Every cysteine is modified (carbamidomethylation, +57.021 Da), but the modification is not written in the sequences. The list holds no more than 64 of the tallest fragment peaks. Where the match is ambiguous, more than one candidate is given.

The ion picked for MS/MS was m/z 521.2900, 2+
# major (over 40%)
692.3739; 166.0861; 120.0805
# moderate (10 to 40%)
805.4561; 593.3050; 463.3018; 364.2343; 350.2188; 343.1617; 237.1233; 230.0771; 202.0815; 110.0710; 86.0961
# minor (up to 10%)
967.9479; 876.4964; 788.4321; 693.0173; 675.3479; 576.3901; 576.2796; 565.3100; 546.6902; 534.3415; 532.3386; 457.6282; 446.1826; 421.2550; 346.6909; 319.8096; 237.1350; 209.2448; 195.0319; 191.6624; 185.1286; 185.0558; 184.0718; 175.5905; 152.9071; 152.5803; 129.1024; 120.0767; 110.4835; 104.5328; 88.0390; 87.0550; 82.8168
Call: NDLLHVIAF
Confidence in the match: 0.99
PTMs: none | Molecular formula: C49H76N12O13 | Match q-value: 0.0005 | Precursor neutral mass: 1040.565 Da | Residues whose order the peaks leave open: N1-D2, L4-H5
Assigned peaks: 86.0961 = imm. L/I; 87.0550 = a1; 88.0390 = imm. D; 110.0710 = imm. H; 120.0805 = imm. F; 166.0861 = y1; 185.1286 = internal-IA; 202.0815 = a2; 230.0771 = b2; 237.1233 = y2; 237.1350 = internal-HV; 343.1617 = b3; 346.6909 = b6(2+); 350.2188 = internal-LHV; 364.2343 = internal-LLH; 421.2550 = internal-HVIA; 463.3018 = internal-LLHV; 565.3100 = a5; 576.2796 = b5-NH3; 593.3050 = b5; 675.3479 = b6-NH3; 692.3739 = b6; 788.4321 = b7-NH3; 805.4561 = b7; 876.4964 = b8

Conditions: Derived from Prevotella intermedia ATCC 25611 = DSM 20706. The sample: strain: ATCC 25611. Digestion: trypsin. Which instrument? Orbitrap Fusion Lumos.